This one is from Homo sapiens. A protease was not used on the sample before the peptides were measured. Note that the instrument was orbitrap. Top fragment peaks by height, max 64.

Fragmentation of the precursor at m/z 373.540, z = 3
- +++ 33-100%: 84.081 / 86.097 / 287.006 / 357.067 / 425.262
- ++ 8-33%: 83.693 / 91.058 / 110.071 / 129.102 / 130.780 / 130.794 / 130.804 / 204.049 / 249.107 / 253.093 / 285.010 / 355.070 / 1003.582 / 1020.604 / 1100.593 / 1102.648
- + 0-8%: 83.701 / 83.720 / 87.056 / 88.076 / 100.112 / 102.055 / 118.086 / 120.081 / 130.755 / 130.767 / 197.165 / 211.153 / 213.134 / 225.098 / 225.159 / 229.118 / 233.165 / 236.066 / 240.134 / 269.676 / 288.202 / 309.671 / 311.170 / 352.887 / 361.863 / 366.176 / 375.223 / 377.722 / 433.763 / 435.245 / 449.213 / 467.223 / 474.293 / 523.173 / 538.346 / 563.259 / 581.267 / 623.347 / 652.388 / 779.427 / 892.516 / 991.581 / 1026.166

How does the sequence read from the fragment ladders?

Converting the precursor at m/z 373.540 (3+) to neutral mass gives 1117.598 Da.

y series, read from the C-terminus, starting from water plus a proton (19.018):
y2 288.202: +269.184 = a gap consistent with L/I + R
y3 425.262: +137.060 = H
y4 538.346: +113.084 = L/I
y5 652.388: +114.042 = N
y? 1003.582: +351.194 = an unassigned stretch
From: last y ion; to: whole peptide (MH+); difference: 115.02 = D

From a start of one proton (1.007), the b ions read from the N-terminal end:
b2 253.093: +252.086 = a gap consistent with D + H
b3 366.176: +113.083 = L/I
b4 467.223: +101.047 = T
b5 581.267: +114.044 = N

From b 253.093, y 1003.582 and the neutral mass: 137.06 = H

The steps fix DHLTNLH[gap 269.184], where a mass stands for residues that they leave open. L stands for leucine or isoleucine, which have the same mass.

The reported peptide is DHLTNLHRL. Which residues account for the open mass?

- RL: calculated 269.185, observed 269.184
The whole peptide comes to 1117.599 Da, against 1117.598 measured.

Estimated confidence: 99%
Ions assigned: imm L/I 86.097, imm N 87.056, imm H 110.071, y_3^2+ 213.134, a_2 225.098, b_2 253.093, y_4^2+ 269.676, y_2 288.202, b_3 366.176, y_3 425.262, y_7^2+ 433.763, b_4-18 449.213, b_4 467.223, y_4 538.346, b_5-18 563.259, b_5 581.267, y_5 652.388, y_8 1003.582